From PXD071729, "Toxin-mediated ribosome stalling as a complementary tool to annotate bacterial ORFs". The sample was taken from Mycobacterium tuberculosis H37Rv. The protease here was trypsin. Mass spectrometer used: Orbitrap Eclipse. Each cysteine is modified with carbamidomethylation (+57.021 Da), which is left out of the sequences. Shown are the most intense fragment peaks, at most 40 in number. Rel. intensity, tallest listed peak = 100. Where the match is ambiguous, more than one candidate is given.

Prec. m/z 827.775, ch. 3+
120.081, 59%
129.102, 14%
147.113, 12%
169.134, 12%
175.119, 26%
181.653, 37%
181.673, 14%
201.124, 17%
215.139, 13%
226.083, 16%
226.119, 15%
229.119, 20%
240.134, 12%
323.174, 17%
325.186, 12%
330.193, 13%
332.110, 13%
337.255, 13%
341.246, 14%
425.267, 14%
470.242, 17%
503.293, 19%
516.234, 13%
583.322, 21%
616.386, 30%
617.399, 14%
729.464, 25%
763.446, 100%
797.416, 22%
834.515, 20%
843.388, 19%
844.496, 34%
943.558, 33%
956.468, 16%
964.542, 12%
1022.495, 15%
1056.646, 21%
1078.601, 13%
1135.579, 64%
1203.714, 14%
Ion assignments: 120.081 is immonium F, 175.119 is y1, 201.124 is internal DL-CO, 215.139 is internal LT, 226.119 is internal PQ, 229.119 is internal DL, 323.174 is internal PPQ, 332.110 is b3, 470.242 is internal PPQF, 503.293 is y4, 516.234 is b5, 616.386 is y5, 729.464 is y6, 763.446 is y13^2+, 843.388 is b9, 844.496 is y7, 943.558 is y8, 956.468 is b10, 1056.646 is y9, 1203.714 is y10
Potential peptides:
1) TDDLAAAQGIPPQFLVDILTNLR: high
Mods: none | Formula: C111H181N29O35 | Matched intensity: 59% | Protein match: Putative HTH-type transcriptional regulator Rv1287 (Rv1287, P9WME3)